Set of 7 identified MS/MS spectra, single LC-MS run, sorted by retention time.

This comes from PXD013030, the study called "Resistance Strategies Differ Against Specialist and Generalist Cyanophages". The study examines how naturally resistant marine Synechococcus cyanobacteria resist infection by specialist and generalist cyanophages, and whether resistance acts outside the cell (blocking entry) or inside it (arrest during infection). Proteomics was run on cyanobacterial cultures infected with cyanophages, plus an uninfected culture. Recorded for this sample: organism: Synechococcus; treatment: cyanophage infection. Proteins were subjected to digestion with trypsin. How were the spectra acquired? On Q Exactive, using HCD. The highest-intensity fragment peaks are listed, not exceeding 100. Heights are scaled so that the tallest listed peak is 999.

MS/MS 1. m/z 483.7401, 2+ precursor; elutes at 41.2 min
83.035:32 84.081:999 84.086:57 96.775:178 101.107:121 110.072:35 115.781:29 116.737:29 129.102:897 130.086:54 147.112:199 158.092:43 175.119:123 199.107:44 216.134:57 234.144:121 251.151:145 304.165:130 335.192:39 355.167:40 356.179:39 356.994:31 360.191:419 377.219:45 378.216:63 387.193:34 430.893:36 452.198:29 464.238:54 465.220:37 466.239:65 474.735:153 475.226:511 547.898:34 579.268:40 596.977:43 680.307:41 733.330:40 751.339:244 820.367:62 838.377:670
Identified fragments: y1 +K at 147.112, y2 +S at 234.144, y3 +T at 335.192, y4 +E at 464.238, y6 +TD at 680.307, y7 +A at 751.339, y8 +S at 838.377, b2 +KS at 216.134, b7 at 733.330, b8 +S at 820.367, y1-H2O at 129.102, y1-NH3 at 130.086, b2-NH3 at 199.107, a1 at 101.107, prec-H2O++ at 474.735, prec-NH3++ at 475.226, Imm-K-NH3 at 84.081
Leading candidate: KSATDETSK (confident)

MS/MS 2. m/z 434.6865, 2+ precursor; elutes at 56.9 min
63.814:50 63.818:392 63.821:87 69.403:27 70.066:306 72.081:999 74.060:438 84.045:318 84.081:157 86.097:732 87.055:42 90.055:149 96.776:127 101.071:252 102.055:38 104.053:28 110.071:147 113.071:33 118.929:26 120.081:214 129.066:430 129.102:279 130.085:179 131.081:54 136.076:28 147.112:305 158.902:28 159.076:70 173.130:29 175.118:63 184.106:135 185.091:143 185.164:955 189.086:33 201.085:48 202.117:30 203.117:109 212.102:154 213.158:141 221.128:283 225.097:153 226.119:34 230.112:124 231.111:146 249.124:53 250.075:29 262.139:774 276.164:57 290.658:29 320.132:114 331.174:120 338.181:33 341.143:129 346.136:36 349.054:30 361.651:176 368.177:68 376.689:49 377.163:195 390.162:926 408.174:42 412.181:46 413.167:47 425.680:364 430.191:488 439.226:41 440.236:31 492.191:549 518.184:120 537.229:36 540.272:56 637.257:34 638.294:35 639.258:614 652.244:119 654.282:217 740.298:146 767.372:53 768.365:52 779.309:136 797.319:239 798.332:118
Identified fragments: y1 +K at 147.112, y2 +D at 262.139, y3 +D at 377.163, y4 +D at 492.191, y5 +F at 639.258, y5++ at 320.132, y6 +T at 740.298, y7 +G at 797.319, b2 +AG at 129.066, b3 +T at 230.112, y1-H2O at 129.102, y1-NH3 at 130.085, y6-H2O++ at 361.651, y7-H2O at 779.309, y7-H2O++ at 390.162, b3-H2O at 212.102, a2 at 101.071, a3 at 202.117, prec-H2O++ at 425.680, Imm-T at 74.060, Imm-K-NH3 at 84.081, Imm-F at 120.081
Leading candidate: AGTFDDDK (confident)

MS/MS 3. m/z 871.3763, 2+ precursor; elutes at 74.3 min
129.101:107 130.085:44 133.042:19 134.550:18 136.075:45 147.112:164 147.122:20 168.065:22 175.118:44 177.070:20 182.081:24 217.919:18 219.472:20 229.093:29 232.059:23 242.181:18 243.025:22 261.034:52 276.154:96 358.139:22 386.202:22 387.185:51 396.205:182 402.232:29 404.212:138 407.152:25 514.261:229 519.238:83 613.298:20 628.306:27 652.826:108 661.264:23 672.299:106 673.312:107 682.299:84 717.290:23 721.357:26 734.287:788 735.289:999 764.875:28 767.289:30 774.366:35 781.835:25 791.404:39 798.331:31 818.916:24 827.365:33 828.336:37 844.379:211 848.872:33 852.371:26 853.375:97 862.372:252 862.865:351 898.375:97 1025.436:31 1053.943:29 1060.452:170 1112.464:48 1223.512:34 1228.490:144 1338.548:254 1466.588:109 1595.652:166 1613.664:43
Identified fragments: y1 +K at 147.112, y2 +E at 276.154, y3 +Q at 404.212, y4 +D at 519.238, y5 +Y at 682.299, y7 +SE at 898.375, y10 +NTD at 1228.490, b4 at 514.261, b5 +N at 628.306, b7 +TD at 844.379, b9 +SE at 1060.452, b10 +Y at 1223.512, b11 +D at 1338.548, b12 +Q at 1466.588, b13 +E at 1595.652, b13++ at 798.331, y1-H2O at 129.101, y1-NH3 at 130.085, y3-H2O at 386.202, y3-NH3 at 387.185, b11-NH3++ at 661.264, prec-H2O++ at 862.372, prec-NH3++ at 862.865, YDQ internal at 407.152, Imm-Y at 136.075
Leading candidate: RELDNTDSEYDQEK (confident)

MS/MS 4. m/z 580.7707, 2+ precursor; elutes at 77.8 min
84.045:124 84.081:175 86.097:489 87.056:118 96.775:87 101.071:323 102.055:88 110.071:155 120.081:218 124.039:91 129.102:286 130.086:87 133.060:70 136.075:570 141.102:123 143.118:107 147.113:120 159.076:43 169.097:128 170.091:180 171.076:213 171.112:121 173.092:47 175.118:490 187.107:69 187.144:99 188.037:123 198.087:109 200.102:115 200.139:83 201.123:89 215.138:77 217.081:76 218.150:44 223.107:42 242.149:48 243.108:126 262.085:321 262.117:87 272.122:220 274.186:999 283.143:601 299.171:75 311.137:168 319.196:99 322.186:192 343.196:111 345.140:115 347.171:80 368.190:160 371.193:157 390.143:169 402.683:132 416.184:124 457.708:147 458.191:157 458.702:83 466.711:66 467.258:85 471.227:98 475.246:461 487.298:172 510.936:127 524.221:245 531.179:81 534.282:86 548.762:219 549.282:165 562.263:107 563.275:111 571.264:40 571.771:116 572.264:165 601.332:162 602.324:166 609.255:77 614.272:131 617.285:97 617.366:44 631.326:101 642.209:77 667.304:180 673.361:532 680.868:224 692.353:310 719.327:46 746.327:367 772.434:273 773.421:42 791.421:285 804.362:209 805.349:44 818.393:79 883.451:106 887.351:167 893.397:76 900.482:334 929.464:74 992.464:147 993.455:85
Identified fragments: y1 +R at 175.118, y2 +V at 274.186, y5 +DYD at 667.304, y6 +H at 804.362, y6++ at 402.683, y7++ +Q at 466.711, y8++ +D at 524.221, b5 at 609.255, b7 +YD at 887.351, y7-H2O++ at 457.708, y7-NH3++ at 458.191, a2 at 201.123, prec-H2O++ at 571.771, prec-NH3++ at 572.264, HDYD internal at 531.179, Imm-Q-NH3 at 84.045, Imm-L/I at 86.097, Imm-Q at 101.071, Imm-H at 110.071, Imm-Y at 136.075
Leading candidate: IDQHDYDVR (confident)

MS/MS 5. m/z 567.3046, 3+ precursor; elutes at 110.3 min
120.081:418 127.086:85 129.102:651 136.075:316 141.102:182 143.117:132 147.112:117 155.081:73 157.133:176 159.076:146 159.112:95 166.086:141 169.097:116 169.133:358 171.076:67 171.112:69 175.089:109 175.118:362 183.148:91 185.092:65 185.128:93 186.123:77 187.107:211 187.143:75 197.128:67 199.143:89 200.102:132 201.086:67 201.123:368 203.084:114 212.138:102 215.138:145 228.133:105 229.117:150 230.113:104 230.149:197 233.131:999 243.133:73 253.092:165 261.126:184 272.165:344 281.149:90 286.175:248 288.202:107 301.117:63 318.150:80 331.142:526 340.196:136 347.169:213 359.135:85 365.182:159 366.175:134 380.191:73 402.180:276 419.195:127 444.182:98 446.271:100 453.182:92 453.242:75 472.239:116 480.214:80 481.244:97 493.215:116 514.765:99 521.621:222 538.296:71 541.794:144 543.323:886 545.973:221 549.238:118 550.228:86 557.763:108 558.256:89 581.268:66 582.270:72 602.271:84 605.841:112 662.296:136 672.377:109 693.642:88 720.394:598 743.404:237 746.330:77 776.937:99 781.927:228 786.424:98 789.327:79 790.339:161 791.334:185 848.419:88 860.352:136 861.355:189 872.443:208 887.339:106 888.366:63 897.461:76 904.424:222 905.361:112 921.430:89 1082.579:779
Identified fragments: y1 +R at 175.118, y2 +I at 288.202, y4 +GT at 446.271, y5 +P at 543.323, y5++ at 272.165, y7 +AE at 743.404, y8 +E at 872.443, y10 +PL at 1082.579, y10++ at 541.794, y11++ +K at 605.841, y14++ +GAT at 720.394, y15++ +I at 776.937, b2 +M[Oxidation]I at 261.126, b3 +G at 318.150, y3-H2O++ at 186.123, b2-CH4SO at 197.128, a2 at 233.131, prec-CH4SO+++ at 545.973, GAT internal at 230.113
Leading candidate: M[Oxidation]IGATKPLEAEPGTIR (confident)

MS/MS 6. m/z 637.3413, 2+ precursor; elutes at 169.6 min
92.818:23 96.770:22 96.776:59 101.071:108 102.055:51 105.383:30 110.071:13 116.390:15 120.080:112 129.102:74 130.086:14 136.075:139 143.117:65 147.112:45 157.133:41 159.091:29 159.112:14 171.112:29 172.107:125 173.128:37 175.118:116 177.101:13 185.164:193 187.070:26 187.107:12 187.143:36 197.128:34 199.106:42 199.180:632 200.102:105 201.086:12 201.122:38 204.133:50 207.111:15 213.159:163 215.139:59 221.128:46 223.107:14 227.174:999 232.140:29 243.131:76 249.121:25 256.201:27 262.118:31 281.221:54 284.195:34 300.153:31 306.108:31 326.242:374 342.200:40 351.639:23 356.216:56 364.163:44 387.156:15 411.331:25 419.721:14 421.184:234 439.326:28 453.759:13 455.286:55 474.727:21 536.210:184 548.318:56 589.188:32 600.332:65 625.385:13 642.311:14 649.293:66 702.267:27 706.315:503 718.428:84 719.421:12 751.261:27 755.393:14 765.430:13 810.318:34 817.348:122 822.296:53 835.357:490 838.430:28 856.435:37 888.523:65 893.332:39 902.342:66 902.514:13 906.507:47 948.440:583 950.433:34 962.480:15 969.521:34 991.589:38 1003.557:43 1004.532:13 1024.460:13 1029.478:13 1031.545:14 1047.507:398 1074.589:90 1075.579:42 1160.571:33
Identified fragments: y1 +K at 147.112, y2 +G at 204.133, y3 +C[Carbamidomethyl] at 364.163, y4 +G at 421.184, y5 +D at 536.210, y6 +I at 649.293, y7 +G at 706.315, y8 +E at 835.357, y9 +L at 948.440, y9++ at 474.727, y10 +V at 1047.507, b2 +LL at 227.174, b3 +V at 326.242, b4 +L at 439.326, b6 +EG at 625.385, y1-H2O at 129.102, y1-NH3 at 130.086, y2-NH3 at 187.107, y8-H2O at 817.348, a2 at 199.180, a4 at 411.331, GI-CO internal at 143.117, GI internal at 171.112, LV-CO internal at 185.164, EG internal at 187.070, LV internal at 213.159, LE-CO internal at 215.139, LE internal at 243.131, LEG internal at 300.153, VLE internal at 342.200, LVLE internal at 455.286, Imm-E at 102.055
Leading candidate: LLVLEGIDGC[Carbamidomethyl]GK (confident)

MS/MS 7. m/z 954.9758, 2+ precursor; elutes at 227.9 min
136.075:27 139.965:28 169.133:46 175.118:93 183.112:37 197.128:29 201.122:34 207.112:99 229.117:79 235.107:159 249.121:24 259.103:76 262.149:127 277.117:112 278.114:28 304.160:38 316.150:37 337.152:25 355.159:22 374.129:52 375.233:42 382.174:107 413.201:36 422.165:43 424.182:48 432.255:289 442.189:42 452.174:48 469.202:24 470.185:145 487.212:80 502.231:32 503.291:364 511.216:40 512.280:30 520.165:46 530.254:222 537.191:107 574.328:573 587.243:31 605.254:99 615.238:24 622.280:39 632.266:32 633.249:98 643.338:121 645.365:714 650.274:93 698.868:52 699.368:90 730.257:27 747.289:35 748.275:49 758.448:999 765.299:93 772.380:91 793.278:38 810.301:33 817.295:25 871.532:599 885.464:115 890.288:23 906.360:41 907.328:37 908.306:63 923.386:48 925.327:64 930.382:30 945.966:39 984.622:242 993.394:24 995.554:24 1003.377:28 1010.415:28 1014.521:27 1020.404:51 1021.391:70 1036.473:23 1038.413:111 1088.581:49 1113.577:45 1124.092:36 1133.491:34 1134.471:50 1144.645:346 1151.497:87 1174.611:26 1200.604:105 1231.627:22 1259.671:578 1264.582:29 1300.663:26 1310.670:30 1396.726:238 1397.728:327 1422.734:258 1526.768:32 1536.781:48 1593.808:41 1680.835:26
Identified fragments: y1 +R at 175.118, y2 +S at 262.149, y3 +L at 375.233, y4 +G at 432.255, y5 +A at 503.291, y6 +A at 574.328, y7 +A at 645.365, y8 +L at 758.448, y9 +I at 871.532, y10 +L at 984.622, y11 +C[Carbamidomethyl] at 1144.645, y12 +D at 1259.671, y13 +Y at 1422.734, y14 +N at 1536.781, y15 +G at 1593.808, y16 +S at 1680.835, b2 +LD at 229.117, b3 +S at 316.150, b5 +GN at 487.212, b6 +Y at 650.274, b7 +D at 765.299, b8 +C[Carbamidomethyl] at 925.327, b9 +L at 1038.413, b10 +I at 1151.497, b11 +L at 1264.582, b4-H2O at 355.159, b5-H2O at 469.202, b5-NH3 at 470.185, b6-H2O at 632.266, b6-NH3 at 633.249, b7-H2O at 747.289, b7-NH3 at 748.275, b8-H2O at 907.328, b8-NH3 at 908.306, b9-H2O at 1020.404, b9-NH3 at 1021.391, b10-H2O at 1133.491, b10-NH3 at 1134.471, a2 at 201.122, a6 at 622.280, a9 at 1010.415, prec-H2O++ at 945.966, SGN internal at 259.103, NY internal at 278.114, DSGN internal at 374.129, SGNY internal at 422.165, DC[Carbamidomethyl]LI internal at 502.231, Imm-Y at 136.075
Leading candidate: LDSGNYDC[Carbamidomethyl]LILAAAGLSR (confident)